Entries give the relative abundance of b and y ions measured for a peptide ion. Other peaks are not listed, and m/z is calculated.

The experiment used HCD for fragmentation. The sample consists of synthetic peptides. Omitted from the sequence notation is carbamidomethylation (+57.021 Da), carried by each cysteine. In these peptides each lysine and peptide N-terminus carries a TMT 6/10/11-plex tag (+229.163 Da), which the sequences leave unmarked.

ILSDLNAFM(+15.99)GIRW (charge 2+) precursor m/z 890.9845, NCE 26
205.097 / 5.0 y(1)
343.254 / 62.0 b(1)
361.198 / 8.0 y(2)
456.338 / 35.0 b(2)
531.304 / 6.0 y(4)
543.370 / 9.0 b(3)
658.397 / 81.0 b(4)
771.481 / 12.0 b(5)
788.940 / 100.0 b(12)²⁺
885.524 / 8.0 b(6)
896.445 / 6.0 y(7)
956.561 / 12.0 b(7)
1010.488 / 9.0 y(8)
1103.630 / 7.0 b(8)
1123.572 / 33.0 y(9)
1325.631 / 7.0 y(11)
1438.715 / 13.0 y(12)

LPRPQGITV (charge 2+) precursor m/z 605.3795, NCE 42
118.086 / 9.0 y(1)
219.134 / 53.0 y(2)
343.254 / 100.0 b(1)
347.234 / 10.0 b(4)²⁺
411.263 / 8.0 b(5)²⁺
434.256 / 2.0 y(8)²⁺
439.774 / 32.0 b(6)²⁺
496.316 / 13.0 b(7)²⁺
517.298 / 2.0 y(5)
546.840 / 12.0 b(8)²⁺
614.351 / 27.0 y(6)
693.461 / 3.0 b(4)
770.452 / 3.0 y(7)
821.519 / 3.0 b(5)
867.505 / 74.0 y(8)
878.541 / 7.0 b(6)
991.625 / 4.0 b(7)

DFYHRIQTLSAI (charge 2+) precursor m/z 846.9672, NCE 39
132.102 / 10.3 y(1)
203.139 / 7.4 y(2)
345.197 / 100.0 b(1)
492.266 / 30.9 b(2)
531.290 / 10.3 b(6)²⁺
595.319 / 19.1 b(7)²⁺
632.361 / 11.8 y(6)
645.843 / 17.7 b(8)²⁺
655.329 / 42.7 b(3)
702.385 / 11.8 b(9)²⁺
745.901 / 20.6 b(10)²⁺
781.420 / 16.2 b(11)²⁺
792.388 / 19.1 b(4)
901.547 / 5.9 y(8)
1038.605 / 10.3 y(9)
1201.669 / 10.3 y(10)
1348.737 / 25.0 y(11)

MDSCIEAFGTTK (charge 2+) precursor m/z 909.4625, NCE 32
361.211 / 34.0 b(1)
376.276 / 52.0 y(1)
476.238 / 100.0 b(2)
477.323 / 32.0 y(2)
563.270 / 20.0 b(3)
578.371 / 20.0 y(3)
635.393 / 67.0 y(4)
671.847 / 2.0 y(10)²⁺
723.300 / 47.0 b(4)
782.461 / 52.0 y(5)
836.384 / 36.0 b(5)
853.498 / 64.0 y(6)
965.427 / 76.0 b(6)
982.541 / 46.0 y(7)
1036.464 / 55.0 b(7)
1095.625 / 22.0 y(8)
1183.532 / 40.0 b(8)
1240.554 / 15.0 b(9)
1255.655 / 16.0 y(9)
1341.602 / 16.0 b(10)
1342.687 / 55.0 y(10)
1457.714 / 24.0 y(11)

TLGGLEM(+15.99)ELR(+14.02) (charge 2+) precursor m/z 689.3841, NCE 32
189.135 / 49.0 y(1)
302.219 / 100.0 y(2)
331.218 / 34.0 b(1)
444.302 / 25.0 b(2)
501.323 / 12.0 b(3)
558.345 / 7.0 b(4)
578.297 / 12.0 y(4)
671.429 / 19.0 b(5)
707.339 / 5.0 y(5)
800.472 / 40.0 b(6)
877.445 / 4.0 y(7)
934.466 / 17.0 y(8)
947.507 / 6.0 b(7)
1047.550 / 13.0 y(9)
1076.550 / 38.0 b(8)
1189.634 / 18.0 b(9)

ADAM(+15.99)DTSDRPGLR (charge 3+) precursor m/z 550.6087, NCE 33
175.119 / 20.0 y(1)
299.693 / 35.0 y(5)²⁺
400.722 / 5.0 y(7)²⁺
416.234 / 15.0 b(2)
442.277 / 15.0 y(4)
451.246 / 100.0 y(8)²⁺
487.271 / 10.0 b(3)
508.760 / 5.0 y(9)²⁺
738.354 / 5.0 b(12)²⁺
749.334 / 15.0 b(5)

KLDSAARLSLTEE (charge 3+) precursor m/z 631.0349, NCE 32
148.060 / 15.0 y(1)
277.103 / 3.0 y(2)
294.218 / 13.0 b(1)²⁺
350.760 / 9.0 b(2)²⁺
378.151 / 5.0 y(3)
408.273 / 100.0 b(3)²⁺
451.789 / 6.0 b(4)²⁺
487.308 / 7.0 b(5)²⁺
522.826 / 6.0 b(6)²⁺
600.877 / 4.0 b(7)²⁺
657.419 / 4.0 b(8)²⁺
700.935 / 5.0 b(9)²⁺
757.477 / 5.0 b(10)²⁺
808.001 / 8.0 b(11)²⁺
815.539 / 2.0 b(3)
847.452 / 2.0 y(7)
872.522 / 9.0 b(12)²⁺
918.489 / 2.0 y(8)
989.526 / 3.0 y(9)
1076.558 / 23.0 y(10)
1191.585 / 4.0 y(11)
1304.669 / 2.0 y(12)